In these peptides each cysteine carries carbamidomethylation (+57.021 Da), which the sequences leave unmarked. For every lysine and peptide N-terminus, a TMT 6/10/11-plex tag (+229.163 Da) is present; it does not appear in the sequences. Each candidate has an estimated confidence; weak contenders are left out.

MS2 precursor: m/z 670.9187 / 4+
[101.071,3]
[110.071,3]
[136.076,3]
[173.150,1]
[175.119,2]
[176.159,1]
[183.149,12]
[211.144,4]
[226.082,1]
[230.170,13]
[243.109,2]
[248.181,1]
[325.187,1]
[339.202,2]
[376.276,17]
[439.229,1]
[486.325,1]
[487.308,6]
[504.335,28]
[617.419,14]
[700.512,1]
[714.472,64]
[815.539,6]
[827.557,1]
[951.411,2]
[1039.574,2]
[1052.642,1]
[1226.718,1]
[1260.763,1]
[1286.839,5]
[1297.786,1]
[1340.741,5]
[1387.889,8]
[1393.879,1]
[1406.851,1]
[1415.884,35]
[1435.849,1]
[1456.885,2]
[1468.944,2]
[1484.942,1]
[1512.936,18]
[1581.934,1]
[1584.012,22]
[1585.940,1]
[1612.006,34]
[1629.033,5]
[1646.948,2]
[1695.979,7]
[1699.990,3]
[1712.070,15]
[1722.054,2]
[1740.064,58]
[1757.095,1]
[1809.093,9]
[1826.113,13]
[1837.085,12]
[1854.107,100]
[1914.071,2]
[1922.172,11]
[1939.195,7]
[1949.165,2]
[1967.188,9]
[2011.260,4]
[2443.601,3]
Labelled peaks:
* 376.276 = y1
* 504.335 = y2
* 617.419 = y3
* 714.472 = y4
* 827.557 = y5
* 700.512 = b2
* 815.539 = b3
* 1286.839 = b5
* 1415.884 = b6
* 1512.936 = b7
* 1612.006 = b8
* 1740.064 = b9
* 1854.107 = b10
* 1967.188 = b11
* 486.325 = y2-H2O
* 487.308 = y2-NH3
* 1722.054 = b9-H2O
* 1837.085 = b10-NH3
* 1949.165 = b11-H2O
* 1387.889 = a6
* 1484.942 = a7
* 1584.012 = a8
* 1712.070 = a9
* 1826.113 = a10
* 1939.195 = a11
* 183.149 = internal LP-CO
* 211.144 = internal LP
* 243.109 = internal QN
* 325.187 = internal PVQ
* 339.202 = internal PIQ
* 439.229 = internal PVQN
* 101.071 = Q immonium
* 230.170 = intact tag
Interpretation: LKDKNEPVQNLPIQK (99%)
Modified residues: only the fixed ones
Share of listed intensity explained: 86%
Cleavages seen: 12 of 14
Protein: Phospholipase D1 (PLD1, Q13393)
Taxon: Homo sapiens
Observed mass: 2679.646 Da

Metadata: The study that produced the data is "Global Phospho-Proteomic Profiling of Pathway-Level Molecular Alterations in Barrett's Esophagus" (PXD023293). This one is from Homo sapiens. Conditions of this sample: material: esophageal biopsy; multiplexed: Barrett's esophagus, paired adjacent normal and non-Barrett's control biopsies. Digestion of the proteins employed trypsin. Analysis was carried out on Q Exactive HF-X. These are deconvoluted peaks, so an ion of higher charge, the precursor included, can appear at its 1+ m/z.